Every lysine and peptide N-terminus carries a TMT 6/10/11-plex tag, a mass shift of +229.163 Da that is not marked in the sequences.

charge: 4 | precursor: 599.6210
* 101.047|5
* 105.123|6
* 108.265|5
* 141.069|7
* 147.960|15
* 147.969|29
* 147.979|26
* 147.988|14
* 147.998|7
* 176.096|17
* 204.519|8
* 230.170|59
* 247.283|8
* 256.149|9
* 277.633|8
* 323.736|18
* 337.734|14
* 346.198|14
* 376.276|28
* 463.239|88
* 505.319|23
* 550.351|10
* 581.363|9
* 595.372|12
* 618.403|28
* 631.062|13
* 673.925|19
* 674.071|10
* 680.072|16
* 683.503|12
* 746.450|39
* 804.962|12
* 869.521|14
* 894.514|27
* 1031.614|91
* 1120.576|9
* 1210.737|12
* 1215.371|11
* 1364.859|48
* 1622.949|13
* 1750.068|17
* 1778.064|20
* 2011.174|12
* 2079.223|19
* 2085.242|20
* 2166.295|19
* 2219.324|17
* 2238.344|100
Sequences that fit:
  SKIEDIKFELEK (99%)
Mods: only the fixed ones | Formula: C99[13C]16H191N19[15N]4O30 | Precursor error: +0.1 ppm | Share of listed intensity explained: 39% | Backbone bonds with an ion: 8 of 11 | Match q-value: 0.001 | From protein: Interferon-induced GTP-binding protein Mx1 (MX1, Q9N0Y3) | Residues: 500-511 | Order not shown by the fragments: S1-K2, E4-D5, I6-K7
Fragment annotation:
376.276: y1
505.319: y2
618.403: y3
894.514: y5
1364.859: y7
804.962: y9++
337.734: b2++
1031.614: b5
550.351: b8+++
1778.064: b9
674.071: b11+++
673.925: y7-H2O++
1750.068: a9
230.170: cleaved tag

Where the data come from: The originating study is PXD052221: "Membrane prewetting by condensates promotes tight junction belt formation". Material from Canis lupus familiaris was analysed. Sample conditions: strain: MDCK-II. Peptides were generated by digestion with trypsin. Instrument: Orbitrap Fusion Lumos.